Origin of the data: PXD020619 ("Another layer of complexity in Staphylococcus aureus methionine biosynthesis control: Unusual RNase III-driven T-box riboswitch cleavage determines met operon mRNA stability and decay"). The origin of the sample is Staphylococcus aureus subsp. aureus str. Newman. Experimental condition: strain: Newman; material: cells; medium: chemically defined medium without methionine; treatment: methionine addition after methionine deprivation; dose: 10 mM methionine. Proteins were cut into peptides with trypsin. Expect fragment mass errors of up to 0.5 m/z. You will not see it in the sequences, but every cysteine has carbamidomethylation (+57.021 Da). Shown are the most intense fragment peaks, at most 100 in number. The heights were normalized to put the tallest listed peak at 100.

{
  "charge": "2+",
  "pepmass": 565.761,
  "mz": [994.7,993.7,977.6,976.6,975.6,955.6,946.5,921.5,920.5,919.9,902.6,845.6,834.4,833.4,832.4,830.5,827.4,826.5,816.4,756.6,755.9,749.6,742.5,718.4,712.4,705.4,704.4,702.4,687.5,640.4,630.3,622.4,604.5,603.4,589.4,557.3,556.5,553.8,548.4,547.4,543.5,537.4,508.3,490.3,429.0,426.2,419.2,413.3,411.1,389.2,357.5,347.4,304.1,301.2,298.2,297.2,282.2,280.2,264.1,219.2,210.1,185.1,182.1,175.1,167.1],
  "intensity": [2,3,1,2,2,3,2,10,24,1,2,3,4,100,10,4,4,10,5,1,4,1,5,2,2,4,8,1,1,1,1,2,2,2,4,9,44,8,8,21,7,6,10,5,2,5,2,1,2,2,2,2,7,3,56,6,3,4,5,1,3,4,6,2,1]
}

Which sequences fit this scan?
CFR[+10.0083]DEDLR[+10.0083] (0.95)

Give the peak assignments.
y1 185.1 | y2 298.2 | p-H2O++ 556.5 | b4 589.4 | b5 718.4 | b6-NH3 816.4 | b6 833.4 | b6 iso1 834.4 | b7 946.5